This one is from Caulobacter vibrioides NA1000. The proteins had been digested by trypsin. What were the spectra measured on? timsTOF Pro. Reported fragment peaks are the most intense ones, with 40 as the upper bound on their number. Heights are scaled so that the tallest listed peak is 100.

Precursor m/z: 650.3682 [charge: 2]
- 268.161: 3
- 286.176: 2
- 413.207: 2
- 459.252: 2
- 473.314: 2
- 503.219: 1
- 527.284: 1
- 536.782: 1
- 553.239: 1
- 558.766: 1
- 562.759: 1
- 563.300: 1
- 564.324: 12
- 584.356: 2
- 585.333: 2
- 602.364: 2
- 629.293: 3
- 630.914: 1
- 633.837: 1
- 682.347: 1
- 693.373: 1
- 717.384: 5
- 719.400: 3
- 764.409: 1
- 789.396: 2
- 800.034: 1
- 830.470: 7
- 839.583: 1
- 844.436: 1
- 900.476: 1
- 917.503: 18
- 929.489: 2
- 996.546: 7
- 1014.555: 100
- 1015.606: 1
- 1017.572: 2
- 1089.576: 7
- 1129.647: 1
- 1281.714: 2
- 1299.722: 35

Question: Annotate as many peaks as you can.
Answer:
268.16 → b3-H2O
286.18 → b3
459.25 → y8++
473.31 → y4
564.32 → y10++
584.36 → y5-H2O
585.33 → y5-NH3
602.36 → y5
717.38 → y6
830.47 → y7
900.48 → y8-NH3
917.50 → y8
996.55 → y9-H2O
1014.56 → y9
1299.72 → precursor

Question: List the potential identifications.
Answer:
- ATLPSLDELRGK 99%

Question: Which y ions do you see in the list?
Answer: y4, y5, y6, y7, y8, y9 and y10.

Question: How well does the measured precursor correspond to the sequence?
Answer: +1.9 ppm, based on a calculated m/z of 650.3670.